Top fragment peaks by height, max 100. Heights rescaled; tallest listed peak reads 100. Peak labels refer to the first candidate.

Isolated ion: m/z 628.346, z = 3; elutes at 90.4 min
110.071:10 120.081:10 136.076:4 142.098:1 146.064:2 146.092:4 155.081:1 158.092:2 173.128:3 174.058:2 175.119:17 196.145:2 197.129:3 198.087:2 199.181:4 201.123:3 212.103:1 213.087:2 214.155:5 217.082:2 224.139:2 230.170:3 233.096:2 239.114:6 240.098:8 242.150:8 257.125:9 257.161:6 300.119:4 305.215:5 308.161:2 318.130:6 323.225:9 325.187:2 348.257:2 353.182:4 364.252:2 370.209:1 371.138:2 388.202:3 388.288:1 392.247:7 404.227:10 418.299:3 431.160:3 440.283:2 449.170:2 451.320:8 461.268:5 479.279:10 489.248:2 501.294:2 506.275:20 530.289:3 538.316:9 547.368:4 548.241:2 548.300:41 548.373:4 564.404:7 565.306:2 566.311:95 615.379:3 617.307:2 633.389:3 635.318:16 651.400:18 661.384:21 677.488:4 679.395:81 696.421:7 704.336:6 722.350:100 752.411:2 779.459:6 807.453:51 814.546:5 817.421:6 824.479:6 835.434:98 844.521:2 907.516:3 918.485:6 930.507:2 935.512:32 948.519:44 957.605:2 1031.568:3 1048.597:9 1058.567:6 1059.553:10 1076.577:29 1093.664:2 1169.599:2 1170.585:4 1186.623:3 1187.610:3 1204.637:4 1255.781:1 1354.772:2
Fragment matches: 158.092 y1-NH3; 173.128 int. SL-CO; 175.119 y1; 201.123 int. SL; 214.155 int. LQ-CO; 217.082 int. SE; 233.096 int. TM; 242.150 int. LQ; 257.125 int. QQ; 257.161 y2-NH3; 300.119 int. SET-H2O; 305.215 cleaved tag; 318.130 int. SET; 364.252 a1; 370.209 int. LQQ; 388.202 y3-NH3; 392.247 b1; 449.170 int. SETM; 461.268 b2-H2O; 479.279 b2; 489.248 y4-NH3; 506.275 y4; 538.316 a3; 548.300 b3-H2O; 566.311 b3; 617.307 y5-H2O; 635.318 y5; 651.400 a4; 661.384 b4-H2O; 679.395 b4; 704.336 y6-H2O; 722.350 y6; 779.459 a5; 807.453 b5; 817.421 y7-H2O; 835.434 y7; 907.516 a6; 918.485 b6-NH3; 930.507 y8-H2O; 935.512 b6; 948.519 y8; 1031.568 b7-NH3; 1048.597 b7; 1058.567 y9-H2O; 1059.553 y9-NH3; 1076.577 y9; 1186.623 y10-H2O; 1187.610 y10-NH3; 1204.637 y10
Proposed peptides:
1. (tmtpro)-SSSLQQLISETMVR [0.99]
Calculated mass: 1882.0155 Da
Matched intensity: 82%
Protein match: Ryanodine receptor 2 (Ryr2, B0LPN4)
Residues: 2047-2060
Neutral mass: 1882.016 Da
Order taken from the database: T11-V13

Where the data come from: Organism of origin: Rattus norvegicus. Sample conditions: material: hippocampus; time: young adult (8 weeks old at start); tmt mix: ethanol gavage and water gavage rats; fraction: 11. The enzyme used for digestion was trypsin. Instrument | Q Exactive HF.